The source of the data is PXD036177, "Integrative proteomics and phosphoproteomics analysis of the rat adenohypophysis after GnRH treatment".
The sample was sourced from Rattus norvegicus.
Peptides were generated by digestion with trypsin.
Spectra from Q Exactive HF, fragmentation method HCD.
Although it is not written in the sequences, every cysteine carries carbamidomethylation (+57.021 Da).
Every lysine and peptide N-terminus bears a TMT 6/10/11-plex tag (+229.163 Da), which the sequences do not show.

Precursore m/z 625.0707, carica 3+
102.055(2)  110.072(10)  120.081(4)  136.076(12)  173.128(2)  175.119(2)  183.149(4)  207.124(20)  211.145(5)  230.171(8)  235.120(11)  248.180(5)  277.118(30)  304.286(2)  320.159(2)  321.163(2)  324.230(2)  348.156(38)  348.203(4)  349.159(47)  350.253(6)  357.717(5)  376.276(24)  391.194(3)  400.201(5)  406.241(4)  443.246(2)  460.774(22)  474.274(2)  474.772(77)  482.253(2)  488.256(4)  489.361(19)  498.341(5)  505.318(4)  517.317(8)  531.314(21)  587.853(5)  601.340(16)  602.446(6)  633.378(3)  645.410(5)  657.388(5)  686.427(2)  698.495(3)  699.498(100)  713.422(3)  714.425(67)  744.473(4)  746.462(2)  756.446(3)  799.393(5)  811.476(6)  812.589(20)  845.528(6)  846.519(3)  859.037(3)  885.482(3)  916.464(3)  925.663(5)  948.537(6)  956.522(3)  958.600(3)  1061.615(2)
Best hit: EELLPHLLPLLK
Confidence in the match: high
Modified residues: only the fixed ones
Molecular formula: C84[13C]8H155N17[15N]2O21
Calculated monoisotopic mass: 1872.1854 Da
Error: +2.6 ppm
Share of listed intensity explained: 63%
Cleavages seen: 10 of 11
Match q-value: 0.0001
Measured neutral mass: 1872.190 Da
Residues whose order the peaks leave open: E1-E2
Peak assignments:
* 699.498 = y4
* 474.772 = b6^2+
* 714.425 = b4
* 376.276 = y1
* 531.314 = b7^2+
* 207.124 = internal PH-CO
* 812.589 = y5
* 489.361 = y2
* 601.340 = b3
* 235.120 = internal PH
* 110.072 = immonium H
* 230.171 = cleaved tag
* 811.476 = b5
* 602.446 = y3
* 350.253 = y4^2+
* 948.537 = b6
* 925.663 = y6
* 587.853 = b8^2+
* 211.145 = internal LP
* 488.256 = b2
* 348.203 = internal LPH
* 183.149 = internal LP-CO
* 1061.615 = b7
* 686.427 = a4
* 102.055 = immonium E
* 324.230 = internal LLP